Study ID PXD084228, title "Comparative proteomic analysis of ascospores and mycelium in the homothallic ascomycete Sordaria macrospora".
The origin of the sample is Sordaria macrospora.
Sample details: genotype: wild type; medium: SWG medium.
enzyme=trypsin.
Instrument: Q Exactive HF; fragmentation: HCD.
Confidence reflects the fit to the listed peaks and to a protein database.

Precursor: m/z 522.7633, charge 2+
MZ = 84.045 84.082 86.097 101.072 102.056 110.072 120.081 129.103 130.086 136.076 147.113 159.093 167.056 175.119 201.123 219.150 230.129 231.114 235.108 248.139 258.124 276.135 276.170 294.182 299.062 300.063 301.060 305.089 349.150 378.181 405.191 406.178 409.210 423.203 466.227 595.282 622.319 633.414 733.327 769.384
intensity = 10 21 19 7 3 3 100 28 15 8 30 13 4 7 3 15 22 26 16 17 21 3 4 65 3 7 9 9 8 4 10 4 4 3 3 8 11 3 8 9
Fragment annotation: Imm-Q-NH3 at 84.045; Imm-K-NH3 at 84.082; a1+ at 101.072; Imm-F at 120.081; y1-H2O+ at 129.103; y1-NH3+ at 130.086; y1+ at 147.113; a2+ at 248.139; b2-H2O+ at 258.124; b2+ at 276.135; y2-H2O+ at 276.170; y2+ at 294.182; b3-H2O+ at 405.191; b3-NH3+ at 406.178; y3+ at 409.210; b3+ at 423.203; y4+ at 466.227; y6+ at 622.319; b7-H2O+ at 733.327; y7+ at 769.384
ID: QFFVGGN[Deamidated]FK - 99%
PTMs: deamidation on N7
Formula: C51H69N11O13
Bonds covered: 6 of 8
Source protein: Triosephosphate isomerase (SMACR_02004, A0A8S8ZJU5)
Species: Sordaria macrospora
Observed mass: 1043.512 Da